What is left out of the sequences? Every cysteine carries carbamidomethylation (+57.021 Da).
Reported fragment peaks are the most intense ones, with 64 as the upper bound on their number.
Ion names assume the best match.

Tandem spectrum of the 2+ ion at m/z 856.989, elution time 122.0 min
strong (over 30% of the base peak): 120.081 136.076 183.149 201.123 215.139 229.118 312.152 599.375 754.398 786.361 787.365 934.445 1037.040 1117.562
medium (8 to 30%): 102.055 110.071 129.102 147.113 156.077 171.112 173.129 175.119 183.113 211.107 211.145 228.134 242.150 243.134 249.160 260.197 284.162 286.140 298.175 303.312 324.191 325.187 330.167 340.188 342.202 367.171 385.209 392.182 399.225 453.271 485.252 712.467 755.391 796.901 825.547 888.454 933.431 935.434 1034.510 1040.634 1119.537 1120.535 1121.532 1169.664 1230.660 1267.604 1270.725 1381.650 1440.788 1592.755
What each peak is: 102.055 (a1) | 129.102 (y1-H2O) | 147.113 (y1) | 215.139 (a2) | 243.134 (b2) | 260.197 (y2) | 312.152 (b3-H2O) | 330.167 (b3) | 340.188 (LPE internal) | 453.271 (ILPE internal) | 599.375 (y5) | 712.467 (y6) | 825.547 (y7) | 1040.634 (y9) | 1270.725 (y11)
Putative peptide: EISLTENTILPEIIK [confident]
PTMs: none
Formula: C77H133N17O26
Intensity explained: 24%
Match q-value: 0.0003
Neutral mass: 1711.963 Da

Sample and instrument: The digesting enzyme was trypsin. Fragmentation mode: HCD.